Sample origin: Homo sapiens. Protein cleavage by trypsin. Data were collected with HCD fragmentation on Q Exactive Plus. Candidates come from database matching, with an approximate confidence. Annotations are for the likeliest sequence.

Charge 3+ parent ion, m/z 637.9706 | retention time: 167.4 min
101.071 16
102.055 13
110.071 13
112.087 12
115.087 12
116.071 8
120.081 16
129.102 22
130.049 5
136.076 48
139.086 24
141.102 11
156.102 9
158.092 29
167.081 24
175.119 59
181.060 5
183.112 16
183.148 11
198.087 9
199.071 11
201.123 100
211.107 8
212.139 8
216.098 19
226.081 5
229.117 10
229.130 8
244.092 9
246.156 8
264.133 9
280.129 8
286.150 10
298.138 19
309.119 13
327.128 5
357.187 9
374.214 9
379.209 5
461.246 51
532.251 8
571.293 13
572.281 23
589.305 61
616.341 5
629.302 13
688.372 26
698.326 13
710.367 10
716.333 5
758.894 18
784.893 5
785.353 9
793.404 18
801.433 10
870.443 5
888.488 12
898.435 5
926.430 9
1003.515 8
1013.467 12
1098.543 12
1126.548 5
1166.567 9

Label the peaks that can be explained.
y1 at 175.119; y2 at 246.156; y3 at 374.214; y4 at 461.246; y5 at 589.305; y6 at 688.372; y8 at 888.488; y9 at 1003.515; y10 at 1166.567; y12++ at 710.367; y13++ at 758.894; b2 at 229.117; y1-NH3 at 158.092; y2-NH3 at 229.130; y3-NH3 at 357.187; y5-H2O at 571.293; y5-NH3 at 572.281; y5-H2O++ at 286.150; y14-H3PO4++ at 793.404; b2-H2O at 211.107; b3-H3PO4 at 298.138; b8-H3PO4 at 926.430; b9-H3PO4 at 1013.467; b10-H3PO4 at 1126.548; b14-H3PO4++ at 784.893; a2 at 201.123; internal QS-H2O at 198.087; internal QS at 216.098; internal PRYD at 532.251; internal PPRYD at 629.302; internal PPRYDS at 716.333; Q immonium at 101.071; R-NH3 immonium at 112.087; Y immonium at 136.076

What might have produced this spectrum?
DLS[Phospho]PPRYDSLVQSQAR
Probability: 99%

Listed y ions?
y1, y2, y3, y4, y5, y6, y8, y9, y10, y12 and y13.